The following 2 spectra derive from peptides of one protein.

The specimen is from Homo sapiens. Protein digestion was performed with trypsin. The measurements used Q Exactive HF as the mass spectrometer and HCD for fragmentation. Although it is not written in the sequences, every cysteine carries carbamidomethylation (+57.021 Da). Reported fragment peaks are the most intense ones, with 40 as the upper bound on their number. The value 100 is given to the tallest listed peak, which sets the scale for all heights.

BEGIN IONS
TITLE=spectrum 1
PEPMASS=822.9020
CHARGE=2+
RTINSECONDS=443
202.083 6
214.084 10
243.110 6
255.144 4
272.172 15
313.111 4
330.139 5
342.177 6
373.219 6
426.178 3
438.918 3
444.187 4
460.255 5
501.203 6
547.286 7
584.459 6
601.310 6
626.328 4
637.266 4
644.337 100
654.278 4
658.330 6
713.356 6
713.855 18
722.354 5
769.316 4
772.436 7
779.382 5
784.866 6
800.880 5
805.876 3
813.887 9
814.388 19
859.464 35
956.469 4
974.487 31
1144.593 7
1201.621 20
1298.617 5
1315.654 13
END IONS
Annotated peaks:
y2 +PR: 272.172
y3 +T: 373.219
y4 +S: 460.255
y5 +S: 547.286
y6 +P: 644.337
y7 +K: 772.436
y8 +S: 859.464
y9 +D: 974.487
y10 +K(+42.01): 1144.593
y11 +G: 1201.621
y11^2: 601.310
y12 +N: 1315.654
y12^2: 658.330
y13^2 +Q: 722.354
y14^2 +N: 779.382
b2 +SN: 202.083
b3 +Q: 330.139
b4 +N: 444.187
b5 +G: 501.203
y2-17: 255.144
y6-18: 626.328
y9-18: 956.469
y12-17: 1298.617
y13-18^2: 713.356
y13-17^2: 713.855
b3-17: 313.111
b4-18: 426.178
b6-17: 654.278
b7-17: 769.316
precursor-18^2: 813.887
precursor-17^2: 814.388
internal NQ: 243.110
internal NGK(+42.01): 342.177
Matches:
1. SNQNGK(+42.01)DSKPSSTPR | 99%

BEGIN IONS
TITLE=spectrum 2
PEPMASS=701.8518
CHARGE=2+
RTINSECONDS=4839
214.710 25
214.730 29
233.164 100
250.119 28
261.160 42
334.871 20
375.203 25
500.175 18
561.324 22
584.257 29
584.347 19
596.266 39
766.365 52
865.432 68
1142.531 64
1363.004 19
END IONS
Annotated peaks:
y4: 596.266
y5 +K(+42.01): 766.365
y6 +V: 865.432
y8 +NY: 1142.531
b2 +FI: 261.160
b3 +N: 375.203
a2: 233.164
Matches:
1. FINYVK(+42.01)NCFR | 99%

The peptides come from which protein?
Nucleophosmin (NPM1, P06748).

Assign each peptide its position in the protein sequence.
SNQNGKDSKPSSTPR (207-221), FINYVKNCFR (268-277).

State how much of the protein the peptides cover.
25 of 294 residues (9%).